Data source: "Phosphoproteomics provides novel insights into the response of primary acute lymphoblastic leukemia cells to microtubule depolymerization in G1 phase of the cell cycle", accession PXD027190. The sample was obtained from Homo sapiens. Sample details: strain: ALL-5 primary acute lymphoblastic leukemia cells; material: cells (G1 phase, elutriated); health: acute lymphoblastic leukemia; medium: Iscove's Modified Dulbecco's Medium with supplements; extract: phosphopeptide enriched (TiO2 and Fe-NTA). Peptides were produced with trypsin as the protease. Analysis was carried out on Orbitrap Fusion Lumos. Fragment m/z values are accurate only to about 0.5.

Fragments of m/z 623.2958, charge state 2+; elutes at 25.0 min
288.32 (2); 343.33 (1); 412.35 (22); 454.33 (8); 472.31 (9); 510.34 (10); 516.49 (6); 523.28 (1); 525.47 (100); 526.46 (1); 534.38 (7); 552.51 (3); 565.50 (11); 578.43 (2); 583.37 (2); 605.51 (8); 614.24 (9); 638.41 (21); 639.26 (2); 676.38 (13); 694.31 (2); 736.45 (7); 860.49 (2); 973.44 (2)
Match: [TMT6plex]-LS[Phospho]PS[Phospho]PSLR
ID confidence: 60%
Other possibilities: [TMT6plex]-LS[Phospho]PSPS[Phospho]LR 35%
Organism: Homo sapiens; Precursor neutral mass: 1244.577 Da
Identified fragments (first sequence):
ion	m/z
y2	288.32
b1	343.33
b2-H3PO4	412.35
y4-H2O	454.33
y4	472.31
b2	510.34
p-H2O 2+	614.24
y6-H3PO4	638.41
b4-H3PO4	676.38
y6	736.45
b6-H3PO4	860.49